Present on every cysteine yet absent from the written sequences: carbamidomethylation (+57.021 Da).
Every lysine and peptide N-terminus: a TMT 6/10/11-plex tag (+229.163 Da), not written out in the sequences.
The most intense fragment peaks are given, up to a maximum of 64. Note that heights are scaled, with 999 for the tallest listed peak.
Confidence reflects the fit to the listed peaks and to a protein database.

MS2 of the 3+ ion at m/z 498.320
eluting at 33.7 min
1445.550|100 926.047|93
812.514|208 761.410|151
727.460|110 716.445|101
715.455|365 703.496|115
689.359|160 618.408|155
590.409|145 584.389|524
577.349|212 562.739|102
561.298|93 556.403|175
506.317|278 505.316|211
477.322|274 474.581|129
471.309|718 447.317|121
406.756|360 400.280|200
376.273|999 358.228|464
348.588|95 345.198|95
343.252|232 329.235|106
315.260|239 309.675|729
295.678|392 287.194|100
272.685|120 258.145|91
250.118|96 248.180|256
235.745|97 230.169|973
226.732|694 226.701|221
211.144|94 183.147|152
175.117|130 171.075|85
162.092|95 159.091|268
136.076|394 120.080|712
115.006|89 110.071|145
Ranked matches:
#1 GALIPPPLEK [99%]
PTMs: only the fixed ones
Intensity explained: 40%
Bonds covered: 9 of 9
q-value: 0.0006
Precursor neutral mass: 1491.938 Da
Residues the ladder does not order: none
What each peak is:
- tag ion, 230.169
- b_1, 287.194
- b_2, 358.228
- y_1, 376.273
- y_5++, 406.756
- b_3, 471.309
- y_2, 505.316
- a_4, 556.403
- b_4, 584.389
- y_3, 618.408
- y_4, 715.455
- y_5, 812.514

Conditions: The sample originates from Arabidopsis thaliana. The peptides come from proteins digested with trypsin. Tandem mass spectra were obtained on Q Exactive by means of HCD fragmentation.